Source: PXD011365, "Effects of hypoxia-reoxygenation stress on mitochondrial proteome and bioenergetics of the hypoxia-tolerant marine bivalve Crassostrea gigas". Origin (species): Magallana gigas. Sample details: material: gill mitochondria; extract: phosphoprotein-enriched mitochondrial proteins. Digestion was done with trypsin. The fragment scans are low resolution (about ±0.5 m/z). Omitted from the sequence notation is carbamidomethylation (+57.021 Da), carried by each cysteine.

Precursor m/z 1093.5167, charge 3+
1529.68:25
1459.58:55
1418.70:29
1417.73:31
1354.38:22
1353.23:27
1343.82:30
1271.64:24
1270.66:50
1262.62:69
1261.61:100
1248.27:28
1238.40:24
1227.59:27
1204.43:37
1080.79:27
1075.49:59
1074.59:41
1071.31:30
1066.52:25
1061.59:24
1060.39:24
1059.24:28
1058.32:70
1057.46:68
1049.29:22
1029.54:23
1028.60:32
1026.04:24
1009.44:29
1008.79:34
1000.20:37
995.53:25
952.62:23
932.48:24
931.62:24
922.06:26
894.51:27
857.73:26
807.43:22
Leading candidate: LGEAHSQ[Deamidated]TEM[Oxidation]SDLIGQFGVGFYSSFLVADR
Assignment confidence: 40%
Other possibilities: LGEAHSQTEM[Oxidation]SDLIGQ[Deamidated]FGVGFYSSFLVADR (30%); LGEAHSQTEM[Oxidation]SDLIGQFGVGFYSSFLVADR selected as M+1 (10%); other (20%)
Labelled peaks (first sequence):
  807.43 y7
  857.73 b16^2
  894.51 y8
  931.62 b17^2
  1009.44 b19^2
  1057.46 y9
  1204.43 y10
  1227.59 y22^2 or b23-H2O^2
  1261.61 y11
  1262.62 y11 iso1
  1417.73 y13
  1418.70 y13 iso1
  1459.58 b27^2
  1529.68 b14